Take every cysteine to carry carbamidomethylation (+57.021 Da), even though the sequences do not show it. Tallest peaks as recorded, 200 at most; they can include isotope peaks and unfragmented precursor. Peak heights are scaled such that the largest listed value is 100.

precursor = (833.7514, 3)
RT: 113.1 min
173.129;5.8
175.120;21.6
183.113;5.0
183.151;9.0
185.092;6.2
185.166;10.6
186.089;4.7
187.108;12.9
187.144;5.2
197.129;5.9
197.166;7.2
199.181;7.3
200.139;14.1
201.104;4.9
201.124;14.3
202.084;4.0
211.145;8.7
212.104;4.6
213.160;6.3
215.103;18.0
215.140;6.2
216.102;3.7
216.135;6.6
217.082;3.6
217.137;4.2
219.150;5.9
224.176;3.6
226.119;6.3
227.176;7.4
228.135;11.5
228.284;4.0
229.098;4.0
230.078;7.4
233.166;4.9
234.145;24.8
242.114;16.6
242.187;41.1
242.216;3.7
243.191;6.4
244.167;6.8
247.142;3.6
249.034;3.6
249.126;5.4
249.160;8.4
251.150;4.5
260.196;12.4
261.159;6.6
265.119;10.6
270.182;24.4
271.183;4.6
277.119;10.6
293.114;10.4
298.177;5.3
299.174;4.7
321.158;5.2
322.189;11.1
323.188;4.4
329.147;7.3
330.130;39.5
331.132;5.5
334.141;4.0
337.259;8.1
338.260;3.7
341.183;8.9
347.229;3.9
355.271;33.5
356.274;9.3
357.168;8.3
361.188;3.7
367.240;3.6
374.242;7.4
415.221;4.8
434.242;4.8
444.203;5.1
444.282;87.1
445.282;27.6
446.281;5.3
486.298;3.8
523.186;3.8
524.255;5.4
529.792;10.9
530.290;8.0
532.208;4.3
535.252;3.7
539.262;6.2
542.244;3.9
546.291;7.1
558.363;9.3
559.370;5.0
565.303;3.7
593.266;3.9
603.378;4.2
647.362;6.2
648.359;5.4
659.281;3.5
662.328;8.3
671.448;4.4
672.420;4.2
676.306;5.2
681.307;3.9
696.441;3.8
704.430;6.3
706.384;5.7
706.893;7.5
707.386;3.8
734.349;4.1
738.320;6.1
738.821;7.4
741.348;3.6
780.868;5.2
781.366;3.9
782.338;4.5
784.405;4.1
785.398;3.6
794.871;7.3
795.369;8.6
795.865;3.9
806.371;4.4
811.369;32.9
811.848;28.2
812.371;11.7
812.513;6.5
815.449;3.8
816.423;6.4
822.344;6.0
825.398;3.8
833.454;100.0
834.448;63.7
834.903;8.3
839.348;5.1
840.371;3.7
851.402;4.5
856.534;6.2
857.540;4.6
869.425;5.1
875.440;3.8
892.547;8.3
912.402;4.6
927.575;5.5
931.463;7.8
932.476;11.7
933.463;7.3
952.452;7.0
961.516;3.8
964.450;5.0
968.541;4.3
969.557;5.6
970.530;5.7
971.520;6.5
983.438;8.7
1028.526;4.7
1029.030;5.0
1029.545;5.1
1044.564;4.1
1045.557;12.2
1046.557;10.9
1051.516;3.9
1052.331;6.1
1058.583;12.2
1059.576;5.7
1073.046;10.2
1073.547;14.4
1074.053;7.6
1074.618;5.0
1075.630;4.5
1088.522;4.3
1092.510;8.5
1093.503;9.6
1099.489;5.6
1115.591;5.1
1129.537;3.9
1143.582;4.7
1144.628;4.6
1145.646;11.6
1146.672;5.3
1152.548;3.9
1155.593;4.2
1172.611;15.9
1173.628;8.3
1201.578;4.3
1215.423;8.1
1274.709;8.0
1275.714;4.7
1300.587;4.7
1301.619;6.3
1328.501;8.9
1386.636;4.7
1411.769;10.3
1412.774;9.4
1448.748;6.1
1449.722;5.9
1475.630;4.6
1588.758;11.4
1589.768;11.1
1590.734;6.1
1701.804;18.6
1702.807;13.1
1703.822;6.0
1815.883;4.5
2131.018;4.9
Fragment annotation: 187.144 y3++; 242.187 y2-H2O; 243.191 y2-H2O M+1; 249.160 a2; 260.196 y2; 355.271 y3-H2O; 356.274 y3-H2O M+1; 529.792 y9++; 530.290 y9++ M+1; 603.378 y5; 704.430 y6; 811.369 a7; 812.371 a7 M+1; 815.449 y7-H2O; 816.423 y7-NH3; 822.344 b7-NH3; 839.348 b7; 952.452 b8; 961.516 y8; 1051.516 b9; 1058.583 y9; 1115.591 y10; 1155.593 y11-NH3; 1172.611 y11; 1448.748 y13
Proposed peptide: YLDNDAFIVFEGGPQETTELLK (0.90)
Mods: none | Formula: C114H171N25O38 | Mass error: +4.3 ppm | Matched intensity: 15% | Cleavages seen: 11 of 21 | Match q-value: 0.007 | Species: Bombyx mori | Observed mass: 2498.232 Da | Residues whose order the peaks leave open: Y1-F7, F10-E11, Q15-E16, T18-E19, L21-K22

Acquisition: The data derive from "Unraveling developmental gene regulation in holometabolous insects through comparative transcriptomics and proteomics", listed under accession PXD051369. The sample material stems from Bombyx mori. Cryo-milled whole animals lysed in LDS/DTT, short NuPAGE gel run, in-gel trypsin digestion, C18 StageTips; 50 cm C18 nanoLC, Orbitrap Exploris 480, positive mode, top-20 DDA; MaxQuant LFQ. Sample conditions: material: whole animal; time: egg, freshly laid (white); stage: egg. Peptides were generated by digestion with trypsin. Instrument: Orbitrap Exploris 480, HCD.